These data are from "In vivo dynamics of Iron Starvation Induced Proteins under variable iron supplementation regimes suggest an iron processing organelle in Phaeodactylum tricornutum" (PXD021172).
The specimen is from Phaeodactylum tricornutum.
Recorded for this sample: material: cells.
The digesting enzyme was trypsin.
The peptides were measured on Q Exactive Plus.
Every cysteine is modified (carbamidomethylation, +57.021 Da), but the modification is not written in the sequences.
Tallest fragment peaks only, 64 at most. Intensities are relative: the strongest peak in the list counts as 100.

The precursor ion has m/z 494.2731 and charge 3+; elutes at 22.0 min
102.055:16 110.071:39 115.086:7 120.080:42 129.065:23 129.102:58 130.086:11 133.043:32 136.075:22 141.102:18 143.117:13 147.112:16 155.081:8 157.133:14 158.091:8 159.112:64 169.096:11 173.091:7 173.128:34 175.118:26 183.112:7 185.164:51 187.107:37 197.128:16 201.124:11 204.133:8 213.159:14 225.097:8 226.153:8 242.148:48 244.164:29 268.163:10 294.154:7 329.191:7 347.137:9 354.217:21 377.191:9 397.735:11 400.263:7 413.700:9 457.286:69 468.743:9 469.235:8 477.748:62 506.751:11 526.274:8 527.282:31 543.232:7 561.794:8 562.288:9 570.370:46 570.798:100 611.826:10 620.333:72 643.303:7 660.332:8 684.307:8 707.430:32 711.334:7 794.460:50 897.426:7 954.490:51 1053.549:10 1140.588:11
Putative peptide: GAIVSVCSHLGRPK (confidence 0.99)
Elemental formula: C63H109N21O18S
Theoretical neutral mass: 1479.7980 Da
Mass error: -0.4 ppm
Explained intensity: 74%
Backbone bonds with an ion: 12 of 13
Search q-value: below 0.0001
Order not shown by the fragments: G1-A2
Peak identities: y10++ (570.80), y11++ (620.33), y4 (457.29), int. VS-CO (159.11), y8++ (477.75), y1-H2O (129.10), y8 (954.49), int. IV-CO (185.16), y7 (794.46), b3 (242.15), y5 (570.37), immonium H (110.07), int. VS (187.11), immonium C(cam) (133.04), y6 (707.43), y9++ (527.28), y2 (244.16), b2 (129.07), y6++ (354.22), y1 (147.11), int. IV (213.16), y7++ (397.74), int. VS-H2O (169.10), y1-NH3 (130.09), y10 (1140.59), y9 (1053.55), y8-H2O++ (468.74), y10-NH3++ (562.29), int. SVC (347.14), y8-NH3++ (469.24), y10-H2O++ (561.79), y2-H2O (226.15), int. SH (225.10), y3 (400.26)